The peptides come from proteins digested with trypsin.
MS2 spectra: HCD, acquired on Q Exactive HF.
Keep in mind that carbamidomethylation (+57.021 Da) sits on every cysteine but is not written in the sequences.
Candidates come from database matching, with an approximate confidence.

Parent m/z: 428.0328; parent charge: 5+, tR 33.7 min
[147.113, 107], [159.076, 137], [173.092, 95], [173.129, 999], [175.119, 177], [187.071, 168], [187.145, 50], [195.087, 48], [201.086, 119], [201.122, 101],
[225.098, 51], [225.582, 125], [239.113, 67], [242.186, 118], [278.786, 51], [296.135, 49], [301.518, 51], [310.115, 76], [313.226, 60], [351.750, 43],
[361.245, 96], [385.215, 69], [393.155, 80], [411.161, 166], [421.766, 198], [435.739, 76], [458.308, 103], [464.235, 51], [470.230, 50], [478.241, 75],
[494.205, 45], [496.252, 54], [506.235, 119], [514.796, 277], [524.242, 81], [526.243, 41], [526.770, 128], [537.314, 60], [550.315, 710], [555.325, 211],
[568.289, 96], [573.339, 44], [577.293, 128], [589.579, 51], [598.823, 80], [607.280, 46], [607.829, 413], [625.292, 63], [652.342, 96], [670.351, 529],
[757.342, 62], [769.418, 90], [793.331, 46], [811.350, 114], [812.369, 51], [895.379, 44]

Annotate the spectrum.
y1 +K (147.11), y3 +TI (361.25), y5 +GH (555.33), y6 +D (670.35), y7 +V (769.42), y7^2 (385.22), y8^2 +T (435.74), b2 +LK (242.19), b3 +A (313.23), b10^2 (526.77), b11^2 +T (577.29), y5-18 (537.31), y6-18 (652.34), b11-18^2 (568.29), GHT internal (296.14), DGH internal (310.12), DGHT internal (411.16)

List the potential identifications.
* LKAEVSHTADTITVDGHTIK (99%)

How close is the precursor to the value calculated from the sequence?
The error is +2.5 ppm relative to the theoretical m/z of 428.0317.